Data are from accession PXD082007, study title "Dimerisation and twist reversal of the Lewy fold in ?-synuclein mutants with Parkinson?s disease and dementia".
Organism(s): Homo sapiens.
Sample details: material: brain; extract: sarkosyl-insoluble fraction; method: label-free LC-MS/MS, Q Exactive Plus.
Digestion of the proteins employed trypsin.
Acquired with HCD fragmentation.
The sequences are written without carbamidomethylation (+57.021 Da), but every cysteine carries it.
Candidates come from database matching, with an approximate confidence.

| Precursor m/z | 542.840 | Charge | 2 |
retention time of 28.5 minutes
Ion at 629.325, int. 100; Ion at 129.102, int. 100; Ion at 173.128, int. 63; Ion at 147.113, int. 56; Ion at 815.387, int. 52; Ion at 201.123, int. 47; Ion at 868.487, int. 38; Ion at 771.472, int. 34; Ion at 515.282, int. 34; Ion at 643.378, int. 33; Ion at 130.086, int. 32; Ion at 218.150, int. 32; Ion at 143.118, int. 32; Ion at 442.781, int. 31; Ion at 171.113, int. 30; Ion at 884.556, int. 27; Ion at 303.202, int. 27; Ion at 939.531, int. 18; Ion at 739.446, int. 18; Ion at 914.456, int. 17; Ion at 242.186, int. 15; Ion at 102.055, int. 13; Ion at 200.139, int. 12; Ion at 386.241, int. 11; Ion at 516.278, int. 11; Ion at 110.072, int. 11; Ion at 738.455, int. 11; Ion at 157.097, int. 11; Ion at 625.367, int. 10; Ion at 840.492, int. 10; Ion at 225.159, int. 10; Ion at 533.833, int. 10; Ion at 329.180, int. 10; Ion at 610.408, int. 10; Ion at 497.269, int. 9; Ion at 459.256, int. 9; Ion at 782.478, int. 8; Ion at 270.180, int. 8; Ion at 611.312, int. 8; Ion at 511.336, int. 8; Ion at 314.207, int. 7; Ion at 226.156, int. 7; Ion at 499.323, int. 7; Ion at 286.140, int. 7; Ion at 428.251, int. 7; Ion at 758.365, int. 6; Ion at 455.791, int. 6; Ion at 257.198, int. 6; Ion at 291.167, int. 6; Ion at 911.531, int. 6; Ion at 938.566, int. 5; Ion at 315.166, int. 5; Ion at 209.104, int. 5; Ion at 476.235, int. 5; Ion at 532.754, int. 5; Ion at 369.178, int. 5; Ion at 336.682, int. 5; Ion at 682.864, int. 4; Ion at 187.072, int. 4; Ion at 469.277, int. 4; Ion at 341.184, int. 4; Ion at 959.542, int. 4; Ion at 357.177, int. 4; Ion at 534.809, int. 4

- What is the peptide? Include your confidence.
  1. SLLKKPDGVK (confidence 99%)

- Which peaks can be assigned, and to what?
  147.113 -> y1; 303.202 -> y3; 515.282 -> y5; 643.378 -> y6; 771.472 -> y7; 386.241 -> y7^2; 884.556 -> y8; 442.781 -> y8^2; 499.323 -> y9^2; 201.123 -> b2; 314.207 -> b3; 782.478 -> b7; 938.566 -> b9; 129.102 -> y1-18; 130.086 -> y1-17; 497.269 -> y5-18; 625.367 -> y6-18; 173.128 -> a2; 533.833 -> precursor-18^2; 341.184 -> int KPD; 369.178 -> int PDGV; 469.277 -> int KKPD
Probable second peptide in the scan: RQIIVEEAK (2+, m/z 543.32): 218.150 -> y2; 476.235 -> y4; 511.336 -> b4; 739.446 -> b6; 868.487 -> b7; 939.531 -> b8